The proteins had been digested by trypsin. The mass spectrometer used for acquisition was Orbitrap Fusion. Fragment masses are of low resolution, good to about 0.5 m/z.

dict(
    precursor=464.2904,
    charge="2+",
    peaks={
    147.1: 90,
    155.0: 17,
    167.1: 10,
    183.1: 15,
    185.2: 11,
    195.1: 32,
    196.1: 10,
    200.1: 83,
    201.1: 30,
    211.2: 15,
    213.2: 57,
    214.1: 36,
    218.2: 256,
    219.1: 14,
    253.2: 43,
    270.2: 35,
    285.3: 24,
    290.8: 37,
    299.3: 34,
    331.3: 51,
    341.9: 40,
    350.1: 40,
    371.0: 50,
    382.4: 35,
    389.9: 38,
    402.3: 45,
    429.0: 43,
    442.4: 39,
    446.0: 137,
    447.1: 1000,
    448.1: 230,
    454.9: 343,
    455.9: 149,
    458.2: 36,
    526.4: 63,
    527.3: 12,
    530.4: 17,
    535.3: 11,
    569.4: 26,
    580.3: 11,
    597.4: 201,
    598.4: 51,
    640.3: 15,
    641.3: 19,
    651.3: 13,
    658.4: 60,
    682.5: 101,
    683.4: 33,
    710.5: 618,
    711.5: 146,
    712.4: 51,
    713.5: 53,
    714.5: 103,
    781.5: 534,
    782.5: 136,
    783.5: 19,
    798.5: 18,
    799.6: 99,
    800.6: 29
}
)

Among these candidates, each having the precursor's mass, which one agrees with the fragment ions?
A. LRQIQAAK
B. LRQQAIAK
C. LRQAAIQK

Best fit: B
How many b and y ions match? 7 for A, 12 for B and 5 for C.

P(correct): 0.99
Ions assigned: 147.1 y1+, 218.2 y2+, 331.3 y3+, 402.3 y4+, 658.4 y6+, 270.2 b2+, 526.4 b4+, 597.4 b5+, 710.5 b6+, 781.5 b7+, 200.1 y2-H2O+, 253.2 b2-NH3+, 569.4 a5+, 682.5 a6+, 454.9 precursor-H2O++, 527.3 b4+ isotope, 598.4 b5+ isotope, 711.5 b6+ isotope, 782.5 b7+ isotope